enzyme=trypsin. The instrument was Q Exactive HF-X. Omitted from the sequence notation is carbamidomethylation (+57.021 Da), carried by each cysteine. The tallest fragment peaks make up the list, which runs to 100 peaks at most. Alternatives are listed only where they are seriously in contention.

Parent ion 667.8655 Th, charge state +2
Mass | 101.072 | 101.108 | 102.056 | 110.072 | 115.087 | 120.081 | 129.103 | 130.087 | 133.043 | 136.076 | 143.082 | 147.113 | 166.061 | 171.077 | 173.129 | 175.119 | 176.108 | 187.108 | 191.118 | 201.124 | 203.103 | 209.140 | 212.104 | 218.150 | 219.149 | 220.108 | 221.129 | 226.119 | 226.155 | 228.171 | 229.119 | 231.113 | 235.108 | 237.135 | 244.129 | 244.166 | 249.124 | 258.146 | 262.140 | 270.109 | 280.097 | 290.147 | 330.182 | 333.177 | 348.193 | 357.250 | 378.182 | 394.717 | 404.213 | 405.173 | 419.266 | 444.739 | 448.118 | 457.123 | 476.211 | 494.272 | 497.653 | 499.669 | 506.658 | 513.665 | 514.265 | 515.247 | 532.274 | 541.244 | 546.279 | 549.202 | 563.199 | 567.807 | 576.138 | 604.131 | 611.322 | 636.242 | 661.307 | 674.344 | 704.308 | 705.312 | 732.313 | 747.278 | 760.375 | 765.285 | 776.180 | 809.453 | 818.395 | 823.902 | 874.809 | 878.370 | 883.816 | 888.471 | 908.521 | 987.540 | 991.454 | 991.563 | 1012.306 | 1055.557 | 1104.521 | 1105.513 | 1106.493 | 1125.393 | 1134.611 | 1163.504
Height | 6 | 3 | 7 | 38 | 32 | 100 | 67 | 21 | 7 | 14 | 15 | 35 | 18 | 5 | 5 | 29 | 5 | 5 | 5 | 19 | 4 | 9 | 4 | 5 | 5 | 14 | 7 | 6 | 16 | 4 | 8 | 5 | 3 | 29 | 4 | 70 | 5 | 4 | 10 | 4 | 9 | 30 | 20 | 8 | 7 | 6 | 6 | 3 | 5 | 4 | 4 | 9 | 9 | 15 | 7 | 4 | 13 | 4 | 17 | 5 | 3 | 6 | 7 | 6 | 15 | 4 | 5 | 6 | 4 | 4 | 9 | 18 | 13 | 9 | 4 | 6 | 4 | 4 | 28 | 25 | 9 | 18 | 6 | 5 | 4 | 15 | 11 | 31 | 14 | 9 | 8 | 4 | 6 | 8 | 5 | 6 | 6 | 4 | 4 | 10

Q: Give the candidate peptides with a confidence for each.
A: LSFVKVDSHFR
Match confidence: almost certain, 99%

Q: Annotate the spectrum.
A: imm(K) 101.108, imm(H) 110.072, imm(F) 120.081, a2+ 173.129, y1+ 175.119, b2+ 201.124, b3-H2O+ 330.182, b3+ 348.193, y7++ 444.739, y8++ 494.272, y4+ 546.279, y9++ 567.807, y10++ 611.322, y5+ 661.307, y6+ 760.375, y7+ 888.471, y8+ 987.540, y9+ 1134.611

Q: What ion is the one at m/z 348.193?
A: The signal at m/z 348.193 corresponds to b3+, namely the first 3 residues (LSF), charge 1+.

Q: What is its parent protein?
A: Alpha-2-macroglobulin (A2M, P01023, Homo sapiens), residues 350 to 360.